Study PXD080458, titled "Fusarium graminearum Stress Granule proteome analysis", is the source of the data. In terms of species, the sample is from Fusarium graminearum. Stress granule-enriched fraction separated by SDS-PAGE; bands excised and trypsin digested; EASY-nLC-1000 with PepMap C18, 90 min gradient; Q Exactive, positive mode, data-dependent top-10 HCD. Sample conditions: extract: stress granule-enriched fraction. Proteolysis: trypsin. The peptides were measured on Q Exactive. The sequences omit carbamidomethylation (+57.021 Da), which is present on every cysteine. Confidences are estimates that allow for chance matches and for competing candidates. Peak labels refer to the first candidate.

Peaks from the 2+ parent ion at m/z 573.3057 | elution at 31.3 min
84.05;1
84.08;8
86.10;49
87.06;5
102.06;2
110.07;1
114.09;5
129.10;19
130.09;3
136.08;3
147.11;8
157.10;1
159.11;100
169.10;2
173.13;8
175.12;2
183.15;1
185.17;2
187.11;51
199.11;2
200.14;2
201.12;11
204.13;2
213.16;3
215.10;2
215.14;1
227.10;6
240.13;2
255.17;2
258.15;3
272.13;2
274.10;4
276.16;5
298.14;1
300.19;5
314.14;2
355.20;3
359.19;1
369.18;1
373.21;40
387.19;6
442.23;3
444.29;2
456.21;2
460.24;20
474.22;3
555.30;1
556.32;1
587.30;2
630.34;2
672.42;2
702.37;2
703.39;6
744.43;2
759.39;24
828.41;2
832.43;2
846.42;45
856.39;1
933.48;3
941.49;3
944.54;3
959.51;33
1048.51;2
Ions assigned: 147.11 [y1] | 276.16 [y2] | 373.21 [y3] | 460.24 [y4] | 702.37 [y6] | 759.39 [y7] | 846.42 [y8] | 959.51 [y9] | 187.11 [b2] | 300.19 [b3] | 129.10 [y1-18] | 130.09 [y1-17] | 258.15 [y2-18] | 355.20 [y3-18] | 442.23 [y4-18] | 828.41 [y8-18] | 941.49 [y9-18] | 169.10 [b2-18] | 159.11 [a2] | 173.13 [LS-28 internal] | 185.17 [VL-28 internal] | 199.11 [PE-28 internal] | 201.12 [LS internal] | 213.16 [VL internal] | 227.10 [PE internal] | 274.10 [SGE internal] | 314.14 [SPE internal] | 387.19 [LSGE internal] | 84.05 [Imm-E-18] | 84.08 [Imm-K-17] | 86.10 [Imm-L/I] | 102.06 [Imm-E]
Proposed peptides: {"SVLSGEISPEK": "99%"}
Mods: none
Chemical formula: C49H84N12O19
Precursor mass error: -0.6 ppm
Matched intensity: 87%
From protein: Transcription elongation factor (FUG_LOCUS258000, A0A2H3FT26)
Position in protein: 215-225
Measured neutral mass: 1144.597 Da
Stretches of unproven order: S1-V2, E6-I7